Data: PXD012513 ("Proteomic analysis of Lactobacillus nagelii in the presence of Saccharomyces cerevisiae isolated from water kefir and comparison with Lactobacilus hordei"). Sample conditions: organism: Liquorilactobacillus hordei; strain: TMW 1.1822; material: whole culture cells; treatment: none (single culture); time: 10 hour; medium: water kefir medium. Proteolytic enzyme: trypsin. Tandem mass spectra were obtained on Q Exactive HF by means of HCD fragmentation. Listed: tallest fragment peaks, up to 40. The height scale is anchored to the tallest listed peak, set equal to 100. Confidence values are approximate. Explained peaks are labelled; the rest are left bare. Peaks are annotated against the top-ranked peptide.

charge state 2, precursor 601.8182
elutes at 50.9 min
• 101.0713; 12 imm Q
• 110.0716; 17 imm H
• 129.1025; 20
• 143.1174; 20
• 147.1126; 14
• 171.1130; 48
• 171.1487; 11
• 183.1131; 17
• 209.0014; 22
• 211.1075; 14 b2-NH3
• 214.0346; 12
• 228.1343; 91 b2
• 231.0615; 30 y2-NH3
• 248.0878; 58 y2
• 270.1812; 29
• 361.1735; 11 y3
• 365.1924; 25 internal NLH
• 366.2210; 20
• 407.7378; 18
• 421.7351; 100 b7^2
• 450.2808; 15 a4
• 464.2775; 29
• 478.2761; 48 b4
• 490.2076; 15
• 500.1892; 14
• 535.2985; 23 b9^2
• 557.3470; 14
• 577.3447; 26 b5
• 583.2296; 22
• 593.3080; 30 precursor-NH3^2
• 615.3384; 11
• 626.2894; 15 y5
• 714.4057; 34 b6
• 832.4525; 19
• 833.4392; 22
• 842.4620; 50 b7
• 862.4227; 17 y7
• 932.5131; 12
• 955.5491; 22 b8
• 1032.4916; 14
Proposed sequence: LNLHVHQIND
Posterior probability: 0.99
Mods: none
Formula: C52H83N17O16
Explained intensity: 61%
Measured neutral mass: 1201.622 Da